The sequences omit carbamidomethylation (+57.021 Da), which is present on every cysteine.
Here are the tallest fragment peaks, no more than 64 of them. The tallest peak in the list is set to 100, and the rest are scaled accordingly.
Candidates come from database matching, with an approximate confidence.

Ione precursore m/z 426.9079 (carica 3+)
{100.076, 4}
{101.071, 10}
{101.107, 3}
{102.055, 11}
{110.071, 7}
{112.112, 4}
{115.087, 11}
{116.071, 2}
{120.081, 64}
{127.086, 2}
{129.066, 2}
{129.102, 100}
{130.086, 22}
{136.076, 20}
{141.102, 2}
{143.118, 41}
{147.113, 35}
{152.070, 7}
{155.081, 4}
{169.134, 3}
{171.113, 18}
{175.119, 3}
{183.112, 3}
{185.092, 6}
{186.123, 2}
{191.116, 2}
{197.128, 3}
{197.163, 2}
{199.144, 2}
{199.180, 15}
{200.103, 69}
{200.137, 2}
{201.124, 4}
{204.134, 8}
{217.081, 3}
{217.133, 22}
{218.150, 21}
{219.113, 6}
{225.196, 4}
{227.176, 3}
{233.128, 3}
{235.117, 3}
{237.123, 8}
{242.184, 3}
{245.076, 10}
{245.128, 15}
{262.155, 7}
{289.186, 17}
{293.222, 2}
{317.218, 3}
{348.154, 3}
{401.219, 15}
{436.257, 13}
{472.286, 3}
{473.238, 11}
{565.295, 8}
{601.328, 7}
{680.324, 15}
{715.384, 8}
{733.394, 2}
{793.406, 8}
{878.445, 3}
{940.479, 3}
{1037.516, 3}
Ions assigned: y1 +K 147.113, y2 +A 218.150, y3 +A 289.186, y4 +F 436.257, y5 +Q[Deamidated] 565.295, y6 +D 680.324, y7 +L 793.406, y8 +F 940.479, y9 +P 1037.516, b2 +IK 242.184, y1-H2O 129.102, y1-NH3 130.086, y2-H2O 200.137, y2-NH3 201.124, Q[Deamidated]FA internal 348.154, PFLD internal 473.238, K immonium 101.107, F immonium 120.081
Call: IKPFLDQ[Deamidated]FAAK
Certainty: 99%
Mods: deamidation on Q7; Mass error: -0.1 ppm; Intensity explained: 46%; Cleavages seen: 9 of 10; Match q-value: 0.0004; Order not shown by the fragments: I1-K2

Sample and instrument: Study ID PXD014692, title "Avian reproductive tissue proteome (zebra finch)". Origin (species): Taeniopygia guttata. The study characterises the germline-restricted chromosome (GRC) of the zebra finch and tests whether GRC-linked gene paralogs are translated. Testes from seven males and ovaries from two females were analysed by gel-fractionated shotgun proteomics, searching for peptides specific to GRC-linked versus autosomal paralogs. Experimental condition: run type: fraction series; extract: RIPA buffer protein extract, SDS-PAGE in-gel tryptic digest. The peptides result from digestion with trypsin. Run on Q Exactive, fragmented with HCD.